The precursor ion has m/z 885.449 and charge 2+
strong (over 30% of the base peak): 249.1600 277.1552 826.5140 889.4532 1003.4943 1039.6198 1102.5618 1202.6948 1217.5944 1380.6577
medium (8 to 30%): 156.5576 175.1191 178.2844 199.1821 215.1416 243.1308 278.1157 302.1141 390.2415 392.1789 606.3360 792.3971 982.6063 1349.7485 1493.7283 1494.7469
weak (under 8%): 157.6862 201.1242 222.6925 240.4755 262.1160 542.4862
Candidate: YLIYDVNPGEGFNLR
Estimated confidence: 0.99
Formula: C82H120N20O24 | Bond coverage: 9 of 14 | Observed mass: 1768.883 Da
Annotated peaks: 175.1191 = y1 | 249.1600 = a2 | 277.1552 = b2 | 390.2415 = b3 | 392.1789 = IYD internal | 606.3360 = y5 | 792.3971 = y7 | 889.4532 = y8 | 1003.4943 = y9 | 1102.5618 = y10 | 1217.5944 = y11 | 1380.6577 = y12 | 1493.7283 = y13

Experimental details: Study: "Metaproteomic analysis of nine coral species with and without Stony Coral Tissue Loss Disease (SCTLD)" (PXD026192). Conditions of this sample: organism: Pseudodiploria strigosa; material: coral nubbin (tissue with skeleton). Proteins were proteolysed with trypsin. Spectra from Orbitrap Fusion Lumos.